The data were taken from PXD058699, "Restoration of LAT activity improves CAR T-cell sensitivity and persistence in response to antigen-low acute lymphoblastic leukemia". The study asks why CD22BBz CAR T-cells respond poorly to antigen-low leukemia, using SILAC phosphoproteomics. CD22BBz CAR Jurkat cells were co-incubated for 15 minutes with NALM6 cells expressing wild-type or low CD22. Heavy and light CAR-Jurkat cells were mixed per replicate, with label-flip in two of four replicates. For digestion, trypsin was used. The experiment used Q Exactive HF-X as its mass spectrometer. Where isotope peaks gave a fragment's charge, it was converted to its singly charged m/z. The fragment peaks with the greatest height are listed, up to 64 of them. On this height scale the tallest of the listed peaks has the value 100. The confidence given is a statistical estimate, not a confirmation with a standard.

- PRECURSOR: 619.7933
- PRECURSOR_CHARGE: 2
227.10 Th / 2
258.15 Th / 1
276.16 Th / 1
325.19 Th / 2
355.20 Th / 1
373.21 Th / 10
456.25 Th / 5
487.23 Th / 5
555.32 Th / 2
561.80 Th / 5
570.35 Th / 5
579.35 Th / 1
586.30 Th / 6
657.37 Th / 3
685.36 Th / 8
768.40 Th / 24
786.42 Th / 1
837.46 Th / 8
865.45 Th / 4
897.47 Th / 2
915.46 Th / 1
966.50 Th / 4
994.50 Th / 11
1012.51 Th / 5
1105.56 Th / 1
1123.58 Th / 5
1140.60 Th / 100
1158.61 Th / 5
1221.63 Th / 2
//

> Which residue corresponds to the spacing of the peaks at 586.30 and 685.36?
Gap of 99.06 observed, consistent with residue mass 99.07 for valine (V).

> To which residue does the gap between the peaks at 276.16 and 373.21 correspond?
They sit 97.05 apart, and that matches proline (P) (residue mass 97.05).

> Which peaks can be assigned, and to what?
276.16 is y2 +EK, 373.21 is y3 +P, 487.23 is b4, 586.30 is b5 +V, 685.36 is b6 +V, 258.15 is y2-18, 355.20 is y3-18, 456.25 is y4-98, 555.32 is y5-98, 897.47 is y8-98, 768.40 is b7-98, 865.45 is b8-98, 994.50 is b9-98, 657.37 is a6

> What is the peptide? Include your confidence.
SRNEVVT[+79.9663]PEK
Estimated confidence: almost certain
Competing matches: nothing close

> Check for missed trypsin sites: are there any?
Yes; the enzyme missed 1, after R2.

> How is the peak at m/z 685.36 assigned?
m/z 685.36 = b6; the first 6 residues (SRNEVV), charge 1+.

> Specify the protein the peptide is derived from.
BRCA1-associated RING domain protein 1 (BARD1, Q99728), residues 293 to 302.

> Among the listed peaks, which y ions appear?
y2 and y3.